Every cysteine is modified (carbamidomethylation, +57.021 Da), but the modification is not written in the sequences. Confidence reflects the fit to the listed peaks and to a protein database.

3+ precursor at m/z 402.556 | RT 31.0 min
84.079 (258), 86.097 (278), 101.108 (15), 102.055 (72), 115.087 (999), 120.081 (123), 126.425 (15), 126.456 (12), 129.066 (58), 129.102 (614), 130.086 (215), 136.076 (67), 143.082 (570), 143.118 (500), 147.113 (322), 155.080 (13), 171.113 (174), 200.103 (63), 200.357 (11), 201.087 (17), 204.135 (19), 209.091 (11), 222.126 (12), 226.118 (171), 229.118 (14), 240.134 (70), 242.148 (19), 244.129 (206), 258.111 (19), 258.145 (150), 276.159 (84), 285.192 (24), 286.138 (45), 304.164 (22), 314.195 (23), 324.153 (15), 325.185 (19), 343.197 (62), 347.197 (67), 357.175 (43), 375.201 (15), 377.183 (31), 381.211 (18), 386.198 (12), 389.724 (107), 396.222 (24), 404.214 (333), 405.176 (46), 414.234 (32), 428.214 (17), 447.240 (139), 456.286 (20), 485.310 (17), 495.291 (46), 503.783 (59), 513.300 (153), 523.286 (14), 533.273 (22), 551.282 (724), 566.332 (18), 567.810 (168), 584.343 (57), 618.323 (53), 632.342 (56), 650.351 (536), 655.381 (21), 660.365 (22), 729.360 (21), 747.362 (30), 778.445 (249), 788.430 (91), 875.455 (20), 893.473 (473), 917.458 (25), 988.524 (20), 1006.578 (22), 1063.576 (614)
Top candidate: AAGLDKVFGAEK
Confidence in the match: 99%
Lower-ranked matches: none close
Mods: none
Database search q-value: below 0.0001
Protein: RRM domain-containing protein (SMACR_00702, A0A8S8ZWS9)
Protein positions: 228-239
Organism: Sordaria macrospora
Peak annotations: 147.113 y1 | 276.159 y2 | 347.197 y3 | 404.214 y4 | 551.282 y5 | 650.351 y6 | 778.445 y7 | 389.724 y7++ | 893.473 y8 | 447.240 y8++ | 503.783 y9++ | 1063.576 y10 | 567.810 y11++ | 143.082 b2 | 200.103 b3 | 428.214 b5 | 655.381 b7 | 129.102 y1-H2O | 130.086 y1-NH3 | 258.145 y2-H2O | 386.198 y4-H2O | 533.273 y5-H2O | 632.342 y6-H2O | 381.211 y7-NH3++ | 875.455 y8-H2O | 523.286 y10-H2O++ | 115.087 a2 | 129.066 internal AG | 143.118 internal GL-CO | 171.113 internal GL | 201.087 internal AE | 229.118 internal LD | 242.148 internal AGL | 244.129 internal DK | 286.138 internal GLD | 304.164 internal VFG | 343.197 internal DKV | 357.175 internal AGLD | 375.201 internal VFGA | 405.176 internal FGAE | 414.234 internal GLDK | 84.079 imm. K-NH3 | 86.097 imm. L/I | 101.108 imm. K | 102.055 imm. E | 120.081 imm. F

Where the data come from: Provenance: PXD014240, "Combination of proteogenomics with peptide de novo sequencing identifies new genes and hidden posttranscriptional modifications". Sample origin: Sordaria macrospora. Experimental condition: strain: R19027 (wild type); genotype: wild type; genome: PRJNA391581; material: mycelium; time: 7 days; medium: BMM liquid medium; method: trypsin digestion, pH 8. Proteins were cut into peptides with trypsin.